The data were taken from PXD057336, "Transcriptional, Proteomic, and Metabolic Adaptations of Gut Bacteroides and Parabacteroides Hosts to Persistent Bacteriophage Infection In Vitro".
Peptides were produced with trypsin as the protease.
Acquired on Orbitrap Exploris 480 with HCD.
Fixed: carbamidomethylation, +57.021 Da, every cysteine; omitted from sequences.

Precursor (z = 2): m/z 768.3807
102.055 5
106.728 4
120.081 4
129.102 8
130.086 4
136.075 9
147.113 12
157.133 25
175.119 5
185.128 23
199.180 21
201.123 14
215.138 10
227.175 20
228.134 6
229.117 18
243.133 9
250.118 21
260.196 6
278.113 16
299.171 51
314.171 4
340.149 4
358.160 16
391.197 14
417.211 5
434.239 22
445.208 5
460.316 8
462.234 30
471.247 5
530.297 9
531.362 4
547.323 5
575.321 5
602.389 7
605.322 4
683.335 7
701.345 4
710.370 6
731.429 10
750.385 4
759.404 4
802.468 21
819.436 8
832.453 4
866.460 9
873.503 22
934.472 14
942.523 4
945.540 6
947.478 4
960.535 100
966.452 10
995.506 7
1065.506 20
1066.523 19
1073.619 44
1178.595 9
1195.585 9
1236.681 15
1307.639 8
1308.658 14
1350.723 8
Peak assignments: y1 +K (147.113); y2 +L (260.196); y7 (819.436); y8 +D (934.472); y9 +M (1065.506); y10 +L (1178.595); y11 +E (1307.639); b2 +VE (229.117); b3 +E (358.160); b4 +L (471.247); y1-H2O (129.102); y1-NH3 (130.086); b3-H2O (340.149); a2 (201.123); imm E (102.055)
Peptide call: VEELMDTIEDTLK 0.99
Elemental formula: C65H110N14O26S; Precursor neutral mass: 1534.747 Da; Order taken from the database: V1-E2, T7-T11
Likely also present: ALNYISAAEAASLIK [z=2] - b2 (185.128); b3 (299.171); b4 (462.234); b5 (575.321); y6 (602.389); y7 (731.429); y8 (802.468); y9 (873.503); y10 (960.535); y11 (1073.619); y12 (1236.681); y13 (1350.723)